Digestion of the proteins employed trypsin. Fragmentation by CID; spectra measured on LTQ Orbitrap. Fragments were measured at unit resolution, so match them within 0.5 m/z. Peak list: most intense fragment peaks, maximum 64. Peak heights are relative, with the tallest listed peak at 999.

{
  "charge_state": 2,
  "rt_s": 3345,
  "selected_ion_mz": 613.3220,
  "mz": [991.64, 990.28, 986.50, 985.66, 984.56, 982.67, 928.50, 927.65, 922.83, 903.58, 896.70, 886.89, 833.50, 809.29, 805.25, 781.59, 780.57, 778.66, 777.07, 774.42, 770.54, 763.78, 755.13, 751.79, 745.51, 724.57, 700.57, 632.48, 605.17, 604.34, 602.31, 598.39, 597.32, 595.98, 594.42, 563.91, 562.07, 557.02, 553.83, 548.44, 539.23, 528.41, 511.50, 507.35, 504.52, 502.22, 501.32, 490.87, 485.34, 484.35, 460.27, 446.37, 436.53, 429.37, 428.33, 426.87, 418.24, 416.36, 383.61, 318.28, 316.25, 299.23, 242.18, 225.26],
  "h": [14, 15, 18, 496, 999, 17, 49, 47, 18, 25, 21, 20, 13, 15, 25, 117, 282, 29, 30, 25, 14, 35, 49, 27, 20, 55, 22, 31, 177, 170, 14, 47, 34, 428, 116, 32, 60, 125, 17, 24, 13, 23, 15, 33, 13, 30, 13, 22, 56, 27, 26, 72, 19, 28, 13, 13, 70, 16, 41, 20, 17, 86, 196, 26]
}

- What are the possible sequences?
  * LQGFWSAFAAK | almost certain

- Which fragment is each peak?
  - b2-NH3, 225.26
- b2, 242.18
- b3, 299.23
- b4-NH3, 429.37
- b4, 446.37
- y5, 507.35
- y10(2+), 557.02
- y6, 594.42
- parent-H2O(2+), 604.34
- parent-NH3(2+), 605.17
- b5, 632.48
- y7, 780.57
- y7 iso1, 781.59
- y8, 927.65
- y9, 984.56
- y9 iso1, 985.66

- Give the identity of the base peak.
  The identity of the m/z 984.56 peak is y9: the last 9 residues (GFWSAFAAK), charge 1+.